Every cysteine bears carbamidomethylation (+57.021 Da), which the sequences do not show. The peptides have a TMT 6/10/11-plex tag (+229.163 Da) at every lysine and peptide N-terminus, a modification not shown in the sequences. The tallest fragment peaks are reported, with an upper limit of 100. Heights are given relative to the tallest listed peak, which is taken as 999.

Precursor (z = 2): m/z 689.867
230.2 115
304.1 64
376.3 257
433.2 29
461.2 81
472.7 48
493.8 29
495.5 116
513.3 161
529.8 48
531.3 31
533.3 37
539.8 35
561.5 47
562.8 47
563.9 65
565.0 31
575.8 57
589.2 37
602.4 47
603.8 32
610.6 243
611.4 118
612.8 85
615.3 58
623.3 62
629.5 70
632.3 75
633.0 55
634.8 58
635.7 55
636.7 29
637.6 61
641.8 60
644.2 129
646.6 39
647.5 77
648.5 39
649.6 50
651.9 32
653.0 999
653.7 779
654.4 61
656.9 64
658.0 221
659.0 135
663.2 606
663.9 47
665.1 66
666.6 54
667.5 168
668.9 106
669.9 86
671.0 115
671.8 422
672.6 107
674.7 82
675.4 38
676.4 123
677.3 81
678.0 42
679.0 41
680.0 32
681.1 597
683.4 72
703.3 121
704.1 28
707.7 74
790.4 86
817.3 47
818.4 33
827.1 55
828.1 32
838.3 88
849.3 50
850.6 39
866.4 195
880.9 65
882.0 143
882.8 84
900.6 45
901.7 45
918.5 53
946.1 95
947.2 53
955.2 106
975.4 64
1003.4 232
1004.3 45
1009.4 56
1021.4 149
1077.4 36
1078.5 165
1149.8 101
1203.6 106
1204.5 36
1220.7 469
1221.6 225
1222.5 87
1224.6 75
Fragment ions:
376.3	y1
433.2	a2
461.2	b2
513.3	y2
589.2	b3
676.4	y3
681.1	precursor-H2O²⁺
703.3	b4
704.1	b4 M+1
790.4	y4
838.3	a5
849.3	b5-NH3
866.4	b5
918.5	y5
1003.4	b6
1004.3	b6 M+1
1078.5	y6
Match: ACQNYHK, probability 99%
Modifications: only the fixed ones | Chemical formula: C54[13C]8H97N15[15N]2O16S | Calculated mass: 1377.7229 Da | Share of listed intensity explained: 21% | Bond coverage: 6 of 6 | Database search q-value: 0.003 | Taxon: Rattus norvegicus | Precursor neutral mass: 1377.719 Da | Order not fixed by the main ion series: none

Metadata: The analysed material came from Rattus norvegicus. Sample details: strain: Han Wistar (RjHan:WI); time: 12 weeks on diet; diet: CDAA and CSAA animals mixed in one TMT plex. Proteins were subjected to digestion with trypsin. MS instrument: Orbitrap Fusion Lumos | fragmentation: CID. Fragment masses are of low resolution, good to about 0.5 m/z.